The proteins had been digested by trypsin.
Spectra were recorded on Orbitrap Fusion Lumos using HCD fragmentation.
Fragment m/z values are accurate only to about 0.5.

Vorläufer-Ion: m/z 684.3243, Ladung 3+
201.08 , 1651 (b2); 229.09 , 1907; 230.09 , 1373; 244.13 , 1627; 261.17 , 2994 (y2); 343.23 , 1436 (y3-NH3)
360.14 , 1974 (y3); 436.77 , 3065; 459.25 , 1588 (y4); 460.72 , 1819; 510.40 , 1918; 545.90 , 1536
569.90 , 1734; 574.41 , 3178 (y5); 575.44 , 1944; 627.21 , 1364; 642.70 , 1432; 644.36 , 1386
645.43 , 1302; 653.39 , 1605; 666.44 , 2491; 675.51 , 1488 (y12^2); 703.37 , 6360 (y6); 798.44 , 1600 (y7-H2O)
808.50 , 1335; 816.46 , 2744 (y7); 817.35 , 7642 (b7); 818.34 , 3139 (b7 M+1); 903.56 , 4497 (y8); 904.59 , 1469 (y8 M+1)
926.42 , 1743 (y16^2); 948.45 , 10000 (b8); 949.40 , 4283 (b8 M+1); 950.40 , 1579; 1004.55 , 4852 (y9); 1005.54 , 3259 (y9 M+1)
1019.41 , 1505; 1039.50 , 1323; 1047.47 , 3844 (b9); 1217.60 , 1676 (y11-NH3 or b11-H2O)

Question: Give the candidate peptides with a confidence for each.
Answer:
- AEERSEDMVTSIEDVVNK (near certain)

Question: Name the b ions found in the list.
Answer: b2, b7, b8 and b9.

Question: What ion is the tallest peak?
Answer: Ion b8 is the peak at m/z 948.45: the first 8 residues (AEERSEDM), charge 1+.